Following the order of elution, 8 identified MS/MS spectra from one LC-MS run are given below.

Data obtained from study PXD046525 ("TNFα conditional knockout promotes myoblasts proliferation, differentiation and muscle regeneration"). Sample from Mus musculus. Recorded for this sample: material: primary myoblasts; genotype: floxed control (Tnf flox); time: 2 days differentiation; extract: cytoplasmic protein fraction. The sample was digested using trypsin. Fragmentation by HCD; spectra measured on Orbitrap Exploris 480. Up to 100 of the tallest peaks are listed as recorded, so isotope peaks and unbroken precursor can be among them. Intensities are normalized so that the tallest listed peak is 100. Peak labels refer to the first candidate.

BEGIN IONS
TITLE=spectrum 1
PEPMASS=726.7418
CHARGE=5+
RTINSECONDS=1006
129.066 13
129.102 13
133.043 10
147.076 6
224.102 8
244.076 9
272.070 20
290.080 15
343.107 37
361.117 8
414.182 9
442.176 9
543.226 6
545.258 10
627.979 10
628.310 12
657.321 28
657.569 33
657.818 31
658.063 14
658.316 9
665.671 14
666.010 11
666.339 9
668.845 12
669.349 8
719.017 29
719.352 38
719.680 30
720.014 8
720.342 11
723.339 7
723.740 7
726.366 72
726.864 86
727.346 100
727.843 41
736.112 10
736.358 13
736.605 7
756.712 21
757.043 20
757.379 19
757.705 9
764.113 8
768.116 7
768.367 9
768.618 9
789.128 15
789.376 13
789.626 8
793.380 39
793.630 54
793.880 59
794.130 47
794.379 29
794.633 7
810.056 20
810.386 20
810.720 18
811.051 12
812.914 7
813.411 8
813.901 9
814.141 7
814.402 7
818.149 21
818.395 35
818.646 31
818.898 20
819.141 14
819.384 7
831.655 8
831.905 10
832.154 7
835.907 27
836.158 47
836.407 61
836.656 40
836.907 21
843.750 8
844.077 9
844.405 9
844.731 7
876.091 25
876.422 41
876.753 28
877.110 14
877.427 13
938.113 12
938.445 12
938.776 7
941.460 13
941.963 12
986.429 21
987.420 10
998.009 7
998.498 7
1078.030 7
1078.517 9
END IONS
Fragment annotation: 818.395 (y8), 668.845 (y12 2+), 812.914 (y14 2+), 941.460 (y16 2+), 627.979 (y16 3+), 998.009 (y17 2+), 665.671 (y17 3+), 1078.030 (y18 2+), 719.017 (y18 3+), 756.712 (y19 3+), 810.056 (y20 3+), 843.750 (y21 3+), 876.091 (y22 3+), 290.080 (b2), 361.117 (b3), 938.113 (b23 3+), 129.102 (y1-H2O), 272.070 (b2-H2O), 343.107 (b3-H2O), 442.176 (b4-H2O), 543.226 (b5-H2O), 986.429 (b9-H2O), 987.420 (b9-NH3), 723.339 (p-NH3 5+), 414.182 (int(PVC(+57.02)G)), 133.043 (Imm-C(cam)), 628.310 (y16 3+ 13C), 666.010 (y17 3+ 13C), 666.339 (y17 3+ 13C2), 669.349 (y12 2+ 13C), 719.352 (y18 3+ 13C), 719.680 (y18 3+ 13C2), 720.014 (y18 3+ 13C3), 757.043 (y19 3+ 13C), 757.379 (y19 3+ 13C2), 810.386 (y20 3+ 13C), 810.720 (y20 3+ 13C2), 811.051 (y20 3+ 13C3), 813.411 (y14 2+ 13C), 844.077 (y21 3+ 13C), 844.405 (y21 3+ 13C2), 876.422 (y22 3+ 13C), 876.753 (y22 3+ 13C2), 938.445 (b23 3+ 13C), 938.776 (b23 3+ 13C2), 941.963 (y16 2+ 13C)
Match: EC(+57.02)AVTEKGEPTC(+57.02)LC(+57.02)IEQC(+57.02)KPHKRPVC(+57.02)GSNGK
Assignment confidence: very likely
Modifications: carbamidomethylation on C2, carbamidomethylation on C12, carbamidomethylation on C14, carbamidomethylation on C18 and carbamidomethylation on C26; Cleavages seen: 12 of 30; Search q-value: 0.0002; Taxon: Mus musculus

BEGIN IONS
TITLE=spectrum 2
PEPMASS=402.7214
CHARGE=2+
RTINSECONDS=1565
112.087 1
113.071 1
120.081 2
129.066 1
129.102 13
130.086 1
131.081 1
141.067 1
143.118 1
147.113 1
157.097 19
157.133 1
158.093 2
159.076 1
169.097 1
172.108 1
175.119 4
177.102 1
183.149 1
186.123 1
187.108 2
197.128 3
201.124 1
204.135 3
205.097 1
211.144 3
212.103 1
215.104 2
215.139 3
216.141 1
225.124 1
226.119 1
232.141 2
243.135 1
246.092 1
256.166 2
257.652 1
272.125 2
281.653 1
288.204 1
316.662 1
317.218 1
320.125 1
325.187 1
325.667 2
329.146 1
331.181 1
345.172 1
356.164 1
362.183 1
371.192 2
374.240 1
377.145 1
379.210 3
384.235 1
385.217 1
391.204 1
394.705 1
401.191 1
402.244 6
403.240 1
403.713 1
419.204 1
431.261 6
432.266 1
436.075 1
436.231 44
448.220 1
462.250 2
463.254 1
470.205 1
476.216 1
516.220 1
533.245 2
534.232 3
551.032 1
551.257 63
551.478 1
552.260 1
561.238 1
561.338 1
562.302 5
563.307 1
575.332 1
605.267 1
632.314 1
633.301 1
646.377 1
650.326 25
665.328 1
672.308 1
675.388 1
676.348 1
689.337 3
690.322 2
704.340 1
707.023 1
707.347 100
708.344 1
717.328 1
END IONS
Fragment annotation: 147.113 (y1), 204.135 (y2), 317.218 (y3), 374.240 (y4), 431.261 (y5), 562.302 (y6), 281.653 (y6 2+), 675.388 (y7), 243.135 (b2), 129.102 (y1-H2O), 130.086 (y1-NH3), 186.123 (y2-H2O), 187.108 (y2-NH3), 225.124 (b2-H2O), 356.164 (b3-H2O), 470.205 (b5-H2O), 215.139 (a2), 216.141 (a2 13C), 432.266 (y5 13C), 563.307 (y6 13C)
Match: ELMGGIGK
Assignment confidence: very likely
Modifications: none; Cleavages seen: 7 of 7; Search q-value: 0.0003; Taxon: Mus musculus

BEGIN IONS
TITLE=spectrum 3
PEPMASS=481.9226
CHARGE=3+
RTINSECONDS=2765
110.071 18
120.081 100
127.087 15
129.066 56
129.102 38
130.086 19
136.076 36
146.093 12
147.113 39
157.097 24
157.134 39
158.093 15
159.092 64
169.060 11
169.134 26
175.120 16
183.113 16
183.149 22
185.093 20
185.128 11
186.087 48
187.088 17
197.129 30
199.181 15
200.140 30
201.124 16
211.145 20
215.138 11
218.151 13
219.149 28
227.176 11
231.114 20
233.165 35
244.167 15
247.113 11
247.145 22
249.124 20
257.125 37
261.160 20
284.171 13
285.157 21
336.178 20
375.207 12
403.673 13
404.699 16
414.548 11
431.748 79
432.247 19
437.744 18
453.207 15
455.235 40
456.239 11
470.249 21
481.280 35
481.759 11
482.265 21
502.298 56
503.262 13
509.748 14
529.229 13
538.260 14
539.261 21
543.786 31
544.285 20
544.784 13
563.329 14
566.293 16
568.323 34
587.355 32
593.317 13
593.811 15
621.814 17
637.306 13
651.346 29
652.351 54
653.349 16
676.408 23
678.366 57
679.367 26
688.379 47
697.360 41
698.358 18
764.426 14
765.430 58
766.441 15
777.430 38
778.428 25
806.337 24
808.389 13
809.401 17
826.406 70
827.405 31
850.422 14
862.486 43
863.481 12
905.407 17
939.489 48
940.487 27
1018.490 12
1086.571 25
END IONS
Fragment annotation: 175.120 (y1), 529.229 (y4), 806.337 (y6), 403.673 (y6 2+), 905.407 (y7), 453.207 (y7 2+), 1018.490 (y8), 509.748 (y8 2+), 566.293 (y9 2+), 185.128 (b2), 158.093 (y1-NH3), 621.814 (y10-NH3 2+), 157.134 (a2), 110.071 (Imm-H), 136.076 (Imm-Y)
Match: ALQLLVNYHGC(+57.02)R
Assignment confidence: very likely
Modifications: carbamidomethylation on C11; Cleavages seen: 7 of 11; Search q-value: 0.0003; Taxon: Mus musculus

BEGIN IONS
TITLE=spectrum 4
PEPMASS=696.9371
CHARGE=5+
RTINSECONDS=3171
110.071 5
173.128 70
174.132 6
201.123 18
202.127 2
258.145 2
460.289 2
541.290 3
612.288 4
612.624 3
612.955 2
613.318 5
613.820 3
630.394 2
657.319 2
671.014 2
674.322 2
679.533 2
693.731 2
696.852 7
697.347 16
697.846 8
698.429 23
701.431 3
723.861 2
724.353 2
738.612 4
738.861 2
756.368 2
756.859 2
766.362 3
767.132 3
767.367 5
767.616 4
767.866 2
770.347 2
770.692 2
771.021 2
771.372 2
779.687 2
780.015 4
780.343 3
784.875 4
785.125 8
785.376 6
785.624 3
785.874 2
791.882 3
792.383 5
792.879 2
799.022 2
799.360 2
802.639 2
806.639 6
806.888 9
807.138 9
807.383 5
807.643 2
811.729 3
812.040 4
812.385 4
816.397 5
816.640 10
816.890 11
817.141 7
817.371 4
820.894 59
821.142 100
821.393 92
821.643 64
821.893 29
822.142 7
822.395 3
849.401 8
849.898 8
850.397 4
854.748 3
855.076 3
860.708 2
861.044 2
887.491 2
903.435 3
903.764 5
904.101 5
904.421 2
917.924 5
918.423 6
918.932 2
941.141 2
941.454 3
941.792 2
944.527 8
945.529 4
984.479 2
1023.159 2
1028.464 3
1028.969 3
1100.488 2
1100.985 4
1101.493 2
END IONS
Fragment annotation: 460.289 (y4), 630.394 (y6), 701.431 (y7), 887.491 (y9), 944.527 (y10), 541.290 (y11 2+), 613.318 (y13 2+), 756.368 (y16 2+), 791.882 (y17 2+), 849.401 (y18 2+), 917.924 (y19 2+), 612.288 (y19 3+), 903.435 (y26 3+), 941.141 (y27 3+), 679.533 (y33 5+), 201.123 (b2), 258.145 (b3), 738.861 (b13 2+), 657.319 (b18 3+), 941.454 (b17-NH3 2+), 173.128 (a2), 110.071 (Imm-H), 174.132 (a2 13C), 202.127 (b2 13C), 612.624 (y19 3+ 13C), 612.955 (y19 3+ 13C2), 613.820 (y13 2+ 13C), 792.383 (y17 2+ 13C), 792.879 (y17 2+ 13C2), 849.898 (y18 2+ 13C), 850.397 (y18 2+ 13C2), 903.764 (y26 3+ 13C), 904.101 (y26 3+ 13C2), 918.423 (y19 2+ 13C), 918.932 (y19 2+ 13C2), 945.529 (y10 13C)
Match: SLGSADELFKHYQAVHDAGNDSGHGGEAGLALTR
Assignment confidence: near certain
Modifications: none; Cleavages seen: 17 of 33; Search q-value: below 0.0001; Taxon: Mus musculus

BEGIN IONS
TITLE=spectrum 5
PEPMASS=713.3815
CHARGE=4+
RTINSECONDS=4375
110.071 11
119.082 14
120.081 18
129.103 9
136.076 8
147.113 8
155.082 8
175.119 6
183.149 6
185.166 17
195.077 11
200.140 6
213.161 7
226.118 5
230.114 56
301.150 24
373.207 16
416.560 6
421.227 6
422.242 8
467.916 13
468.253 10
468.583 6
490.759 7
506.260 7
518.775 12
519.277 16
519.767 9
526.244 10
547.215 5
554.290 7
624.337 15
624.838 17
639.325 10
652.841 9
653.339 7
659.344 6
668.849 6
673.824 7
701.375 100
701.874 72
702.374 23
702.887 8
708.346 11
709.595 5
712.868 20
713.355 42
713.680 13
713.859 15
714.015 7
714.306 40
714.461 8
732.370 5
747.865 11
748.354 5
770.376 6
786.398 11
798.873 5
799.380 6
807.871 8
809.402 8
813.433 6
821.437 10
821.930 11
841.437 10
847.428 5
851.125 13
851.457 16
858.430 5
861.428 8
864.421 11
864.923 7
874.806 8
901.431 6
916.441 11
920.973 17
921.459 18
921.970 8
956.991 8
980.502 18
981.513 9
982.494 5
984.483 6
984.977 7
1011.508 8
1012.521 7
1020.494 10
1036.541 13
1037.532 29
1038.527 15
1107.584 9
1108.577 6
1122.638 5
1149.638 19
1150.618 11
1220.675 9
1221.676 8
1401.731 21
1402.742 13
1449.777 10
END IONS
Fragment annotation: 175.119 (y1), 770.376 (y6), 980.502 (y8), 490.759 (y8 2+), 1037.532 (y9), 519.277 (y9 2+), 1150.618 (y10), 624.337 (y11 2+), 416.560 (y11 3+), 652.841 (y12 2+), 1401.731 (y13), 701.375 (y13 2+), 467.916 (y13 3+), 230.114 (b2), 301.150 (b3), 668.849 (b12 2+), 1449.777 (b13), 1020.494 (y9-NH3), 422.242 (int(PGPLG)), 110.071 (Imm-H), 468.253 (y13 3+ 13C), 468.583 (y13 3+ 13C2), 624.838 (y11 2+ 13C), 653.339 (y12 2+ 13C), 701.874 (y13 2+ 13C), 702.374 (y13 2+ 13C2), 981.513 (y8 13C), 1038.527 (y9 13C), 1402.742 (y13 13C)
Match: TQAPSLRPLEENIPGPLGPISQHGWR
Assignment confidence: very likely
Modifications: none; Cleavages seen: 11 of 25; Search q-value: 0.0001; Taxon: Mus musculus
Likely interfering peptide: KYHQFIVEC(+57.02)HGNTLLPQFLGMYR [z=4] - 526.244 (y4), 639.325 (y5), 786.398 (y6), 1011.508 (y8)

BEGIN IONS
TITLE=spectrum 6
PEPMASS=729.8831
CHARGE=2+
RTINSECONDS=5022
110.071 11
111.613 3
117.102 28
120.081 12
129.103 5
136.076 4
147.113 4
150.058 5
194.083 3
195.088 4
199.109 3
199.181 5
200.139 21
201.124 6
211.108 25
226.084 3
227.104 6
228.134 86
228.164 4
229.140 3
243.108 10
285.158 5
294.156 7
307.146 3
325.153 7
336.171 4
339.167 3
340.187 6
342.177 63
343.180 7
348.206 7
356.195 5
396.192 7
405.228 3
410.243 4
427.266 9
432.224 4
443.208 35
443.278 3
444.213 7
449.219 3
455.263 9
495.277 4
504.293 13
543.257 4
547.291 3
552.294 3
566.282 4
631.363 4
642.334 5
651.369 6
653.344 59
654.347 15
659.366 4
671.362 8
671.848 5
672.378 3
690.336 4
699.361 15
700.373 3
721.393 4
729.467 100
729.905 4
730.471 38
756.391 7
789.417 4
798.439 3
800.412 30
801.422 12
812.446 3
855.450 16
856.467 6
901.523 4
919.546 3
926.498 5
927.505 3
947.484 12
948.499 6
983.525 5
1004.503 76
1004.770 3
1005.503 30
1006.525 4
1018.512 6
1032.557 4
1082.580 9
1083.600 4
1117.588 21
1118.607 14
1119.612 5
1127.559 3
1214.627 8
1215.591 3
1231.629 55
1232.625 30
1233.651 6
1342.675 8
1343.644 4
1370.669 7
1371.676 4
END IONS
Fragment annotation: 147.113 (y1), 789.417 (y7), 1004.503 (y9), 1117.588 (y10), 1231.629 (y11), 228.134 (b2), 342.177 (b3), 455.263 (b4), 129.103 (y1-H2O), 1214.627 (y11-NH3), 211.108 (b2-NH3), 325.153 (b3-NH3), 200.139 (a2), 427.266 (a4), 285.158 (int(NIG)), 229.140 (b2 13C), 343.180 (b3 13C), 1005.503 (y9 13C), 1232.625 (y11 13C)
Match: LNNITNIGPLDM(+15.99)K
Assignment confidence: very likely
Modifications: oxidation on M12; Cleavages seen: 5 of 12; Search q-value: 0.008; Taxon: Mus musculus

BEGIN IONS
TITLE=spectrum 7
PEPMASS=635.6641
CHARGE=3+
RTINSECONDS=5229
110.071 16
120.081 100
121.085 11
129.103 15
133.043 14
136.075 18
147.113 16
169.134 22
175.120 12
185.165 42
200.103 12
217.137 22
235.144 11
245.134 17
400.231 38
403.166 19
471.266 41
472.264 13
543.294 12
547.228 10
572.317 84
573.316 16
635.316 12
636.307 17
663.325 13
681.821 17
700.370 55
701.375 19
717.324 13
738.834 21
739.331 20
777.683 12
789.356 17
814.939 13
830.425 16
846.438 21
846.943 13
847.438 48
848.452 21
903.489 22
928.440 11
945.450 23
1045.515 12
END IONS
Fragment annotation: 175.120 (y1), 400.231 (y3), 471.266 (y4), 572.317 (y5), 700.370 (y6), 847.438 (y7), 245.134 (b2), 543.294 (b5), 945.450 (b8), 830.425 (y7-NH3), 928.440 (b8-NH3), 217.137 (a2), 200.103 (int(AQ)), 403.166 (int(LC(+57.02)E)), 120.081 (Imm-F), 133.043 (Imm-C(cam)), 121.085 (Imm-F 13C), 573.316 (y5 13C), 701.375 (y6 13C)
Match: LMAQVLC(+57.02)ELFQTAPQR
Assignment confidence: near certain
Modifications: carbamidomethylation on C7; Cleavages seen: 9 of 15; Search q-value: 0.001; Taxon: Mus musculus

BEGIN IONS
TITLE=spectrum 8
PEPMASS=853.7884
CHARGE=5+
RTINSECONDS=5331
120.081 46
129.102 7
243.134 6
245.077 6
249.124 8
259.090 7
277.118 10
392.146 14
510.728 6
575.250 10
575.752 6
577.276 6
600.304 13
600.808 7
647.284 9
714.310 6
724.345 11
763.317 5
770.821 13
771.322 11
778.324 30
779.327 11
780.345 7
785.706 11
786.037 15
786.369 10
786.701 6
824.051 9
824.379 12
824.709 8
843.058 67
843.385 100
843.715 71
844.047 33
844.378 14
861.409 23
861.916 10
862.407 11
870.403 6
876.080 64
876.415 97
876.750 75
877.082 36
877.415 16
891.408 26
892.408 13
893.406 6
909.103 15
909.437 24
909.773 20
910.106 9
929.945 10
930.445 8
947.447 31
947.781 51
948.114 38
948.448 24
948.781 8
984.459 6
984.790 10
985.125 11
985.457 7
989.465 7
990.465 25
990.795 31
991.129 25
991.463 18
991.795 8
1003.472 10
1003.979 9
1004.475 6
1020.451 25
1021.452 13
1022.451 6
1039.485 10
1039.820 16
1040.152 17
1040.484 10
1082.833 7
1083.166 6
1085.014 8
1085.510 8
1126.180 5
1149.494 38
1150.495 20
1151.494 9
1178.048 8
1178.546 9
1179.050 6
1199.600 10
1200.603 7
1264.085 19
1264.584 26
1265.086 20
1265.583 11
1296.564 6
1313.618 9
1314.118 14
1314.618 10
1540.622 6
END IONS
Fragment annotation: 577.276 (y4), 724.345 (y5), 861.409 (y6), 989.465 (y7), 1199.600 (y9), 600.304 (y9 2+), 929.945 (y14 2+), 1003.472 (y15 2+), 1085.014 (y16 2+), 1178.048 (y17 2+), 785.706 (y17 3+), 824.051 (y18 3+), 1264.085 (y19 2+), 843.058 (y19 3+), 1313.618 (y20 2+), 876.080 (y20 3+), 909.103 (y21 3+), 947.447 (y22 3+), 990.465 (y23 3+), 1039.485 (y24 3+), 647.284 (b5), 778.324 (b6), 891.408 (b7), 1020.451 (b8), 510.728 (b8 2+), 1149.494 (b9), 575.250 (b9 2+), 1296.564 (b10), 1540.622 (b12), 770.821 (b12 2+), 120.081 (b2-H2O 2+), 243.134 (int(LE)), 245.077 (int(ED)), 249.124 (int(EF-CO)), 277.118 (int(EF)), 392.146 (int(FED)), 575.752 (b9 2+ 13C), 600.808 (y9 2+ 13C), 771.322 (b12 2+ 13C), 779.327 (b6 13C), 786.037 (y17 3+ 13C), 786.369 (y17 3+ 13C2), 786.701 (y17 3+ 13C3), 824.379 (y18 3+ 13C), 824.709 (y18 3+ 13C2), 843.385 (y19 3+ 13C), 843.715 (y19 3+ 13C2), 844.047 (y19 3+ 13C3), 862.407 (y6 13C), 876.415 (y20 3+ 13C), 876.750 (y20 3+ 13C2), 877.082 (y20 3+ 13C3), 892.408 (b7 13C), 893.406 (b7 13C2), 909.437 (y21 3+ 13C), 909.773 (y21 3+ 13C2), 910.106 (y21 3+ 13C3), 930.445 (y14 2+ 13C), 947.781 (y22 3+ 13C), 948.114 (y22 3+ 13C2), 948.448 (y22 3+ 13C3), 990.795 (y23 3+ 13C), 991.129 (y23 3+ 13C2), 991.463 (y23 3+ 13C3), 1003.979 (y15 2+ 13C), 1004.475 (y15 2+ 13C2), 1021.452 (b8 13C), 1022.451 (b8 13C2), 1039.820 (y24 3+ 13C), 1040.152 (y24 3+ 13C2), 1040.484 (y24 3+ 13C3), 1085.510 (y16 2+ 13C), 1150.495 (b9 13C), 1151.494 (b9 13C2), 1178.546 (y17 2+ 13C), 1179.050 (y17 2+ 13C2), 1200.603 (y9 13C), 1264.584 (y19 2+ 13C), 1265.086 (y19 2+ 13C2), 1265.583 (y19 2+ 13C3), 1314.118 (y20 2+ 13C), 1314.618 (y20 2+ 13C2)
Match: KQC(+57.02)ETMLEEFEDVVGDWYFHHQEQPLQHFLC(+57.02)ER
Assignment confidence: near certain
Modifications: carbamidomethylation on C3 and carbamidomethylation on C31; Cleavages seen: 20 of 32; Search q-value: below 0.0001; Taxon: Mus musculus